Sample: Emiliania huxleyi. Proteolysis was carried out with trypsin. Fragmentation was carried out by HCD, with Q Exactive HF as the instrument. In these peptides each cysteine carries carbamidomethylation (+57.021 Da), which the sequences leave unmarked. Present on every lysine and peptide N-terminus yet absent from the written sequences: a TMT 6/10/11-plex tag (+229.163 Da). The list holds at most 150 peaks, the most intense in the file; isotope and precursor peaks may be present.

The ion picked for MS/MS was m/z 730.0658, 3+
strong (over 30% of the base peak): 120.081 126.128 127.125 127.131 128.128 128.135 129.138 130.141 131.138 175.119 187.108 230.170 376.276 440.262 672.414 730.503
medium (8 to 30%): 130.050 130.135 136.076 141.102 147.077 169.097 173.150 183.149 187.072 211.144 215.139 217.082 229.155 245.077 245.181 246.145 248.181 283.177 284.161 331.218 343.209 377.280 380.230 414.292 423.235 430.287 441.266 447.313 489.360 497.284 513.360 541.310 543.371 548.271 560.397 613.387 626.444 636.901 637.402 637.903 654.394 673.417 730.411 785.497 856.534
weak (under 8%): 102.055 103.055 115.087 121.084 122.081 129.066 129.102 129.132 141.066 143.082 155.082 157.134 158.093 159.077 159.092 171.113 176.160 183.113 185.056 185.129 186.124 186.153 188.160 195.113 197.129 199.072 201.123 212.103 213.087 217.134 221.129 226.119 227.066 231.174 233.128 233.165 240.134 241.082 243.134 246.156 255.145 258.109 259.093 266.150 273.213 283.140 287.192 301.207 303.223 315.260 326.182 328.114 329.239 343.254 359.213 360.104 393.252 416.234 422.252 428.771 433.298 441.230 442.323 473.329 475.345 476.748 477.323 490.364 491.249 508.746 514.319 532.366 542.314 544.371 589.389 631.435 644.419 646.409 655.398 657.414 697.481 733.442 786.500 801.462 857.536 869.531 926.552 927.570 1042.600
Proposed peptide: TVLEIAADEDTFLTPPAR (prob. 0.99)
Modified residues: only the fixed ones
Theoretical neutral mass: 2187.1626 Da
Matched intensity: 50%
Backbone bonds with an ion: 15 of 17
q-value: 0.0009
Source protein: Uncharacterized protein (EMIHUDRAFT_204881, R1F3U8)
Observed mass: 2187.176 Da
Stretches of unproven order: E9-T11
Peaks accounted for:
m/z 102.055: Imm-E
m/z 120.081: Imm-F
m/z 121.084: Imm-F iso1
m/z 126.128: tag reporter
m/z 127.125: tag reporter
m/z 127.131: tag reporter
m/z 128.128: tag reporter
m/z 128.135: tag reporter
m/z 129.132: tag reporter
m/z 129.138: tag reporter
m/z 130.135: tag reporter
m/z 130.141: tag reporter
m/z 131.138: tag reporter
m/z 158.093: y1-17
m/z 175.119: y1
m/z 230.170: intact tag
m/z 231.174: intact tag iso1
m/z 246.156: y2
m/z 258.109: int. AAD
m/z 266.150: int. PPA
m/z 303.223: a1
m/z 326.182: y3-17
m/z 331.218: b1
m/z 343.209: y3
m/z 360.104: int. DED
m/z 422.252: y4-18
m/z 423.235: y4-17
m/z 430.287: b2
m/z 440.262: y4
m/z 441.266: y4 iso1
m/z 541.310: y5
m/z 542.314: y5 iso1
m/z 543.371: b3
m/z 544.371: b3 iso1
m/z 644.419: a4
m/z 654.394: y6
m/z 655.398: y6 iso1
m/z 672.414: b4
m/z 673.417: b4 iso1
m/z 785.497: b5
m/z 786.500: b5 iso1
m/z 801.462: y7
m/z 856.534: b6
m/z 857.536: b6 iso1
m/z 927.570: b7
m/z 1042.600: b8